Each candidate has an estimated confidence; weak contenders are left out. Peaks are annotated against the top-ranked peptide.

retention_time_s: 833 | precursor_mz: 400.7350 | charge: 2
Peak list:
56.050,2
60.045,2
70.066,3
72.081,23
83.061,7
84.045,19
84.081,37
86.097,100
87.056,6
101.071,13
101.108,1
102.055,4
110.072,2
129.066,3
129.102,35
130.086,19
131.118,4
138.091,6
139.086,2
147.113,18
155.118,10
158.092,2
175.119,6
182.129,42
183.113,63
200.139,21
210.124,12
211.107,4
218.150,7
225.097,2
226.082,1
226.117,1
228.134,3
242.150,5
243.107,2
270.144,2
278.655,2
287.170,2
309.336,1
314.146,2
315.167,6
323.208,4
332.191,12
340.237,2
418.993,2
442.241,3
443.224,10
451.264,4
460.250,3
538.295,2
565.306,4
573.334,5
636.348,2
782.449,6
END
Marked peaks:
147.113: y1 +K
218.150: y2 +A
332.191: y3 +N
460.250: y4 +Q
573.334: y5 +L
287.170: y5^2
228.134: b2 +QV
129.102: y1-H2O
130.086: y1-NH3
315.167: y3-NH3
442.241: y4-H2O
443.224: y4-NH3
278.655: y5-NH3^2
210.124: b2-H2O
211.107: b2-NH3
323.208: b3-H2O
451.264: b4-H2O
565.306: b5-H2O
636.348: b6-H2O
101.071: a1
200.139: a2
242.150: LQ internal
243.107: QN internal
314.146: QNA internal
72.081: V immonium
84.045: Q-NH3 immonium
84.081: K-NH3 immonium
86.097: L/I immonium
87.056: N immonium
101.108: K immonium
Proposed peptide: QVLQNAK, 99%
Modified residues: none
Chemical formula: C34H61N11O11
Calculated mass: 799.4552 Da
Bonds covered: 5 of 6
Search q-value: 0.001
From protein: Ribosome-recycling factor (frr, A0A0B6AGL3)
Taxon: Priestia megaterium
Measured neutral mass: 799.455 Da
Order taken from the database: Q1-V2

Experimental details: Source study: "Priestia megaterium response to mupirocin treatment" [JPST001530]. Sampled organism(s): Priestia megaterium NBRC 15308 = ATCC 14581. Sample conditions: strain: NBRC 15308 (ATCC 14581). Proteolysis: trypsin. The experiment used Q Exactive as its mass spectrometer.